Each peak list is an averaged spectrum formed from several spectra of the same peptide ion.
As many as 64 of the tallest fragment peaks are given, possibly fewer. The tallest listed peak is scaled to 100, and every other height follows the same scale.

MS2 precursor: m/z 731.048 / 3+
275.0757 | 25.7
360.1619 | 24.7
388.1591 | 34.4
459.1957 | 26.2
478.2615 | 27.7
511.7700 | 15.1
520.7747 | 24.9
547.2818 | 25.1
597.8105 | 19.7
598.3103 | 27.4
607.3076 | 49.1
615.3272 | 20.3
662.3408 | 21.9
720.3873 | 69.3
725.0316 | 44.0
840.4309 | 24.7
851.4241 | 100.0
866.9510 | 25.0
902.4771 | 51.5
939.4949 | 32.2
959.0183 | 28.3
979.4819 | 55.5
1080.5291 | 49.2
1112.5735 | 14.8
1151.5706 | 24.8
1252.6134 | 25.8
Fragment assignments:
- 478.2615: y4+
- 607.3076: y5+
- 720.3873: y6+
- 851.4241: y7+
- 979.4819: y8+
- 1080.5291: y9+
- 1151.5706: y10+
- 1252.6134: y11+
- 866.9510: y16++
- 902.4771: y17++
- 959.0183: y18++
- 275.0757: b2+
- 388.1591: b3+
- 459.1957: b4+
- 840.4309: b8+
- 939.4949: b9+
- 520.7747: b10++
- 511.7700: b10-H2O++
- 547.2818: b11-H2O++
- 597.8105: b12-H2O++
- 360.1619: a3+
- 725.0316: prec-H2O+++
- 598.3103: b12-H2O++ isotope
Possible identities:
1. C[Carbamidomethyl]NIAGKPVVTATQMLESMIK | high
Modifications: carbamidomethylation on C1
Formula: C93H163N25O29S3
Monoisotopic mass: 2190.1211 Da

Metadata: This sample is of Zea mays origin. Fragmentation used: CID.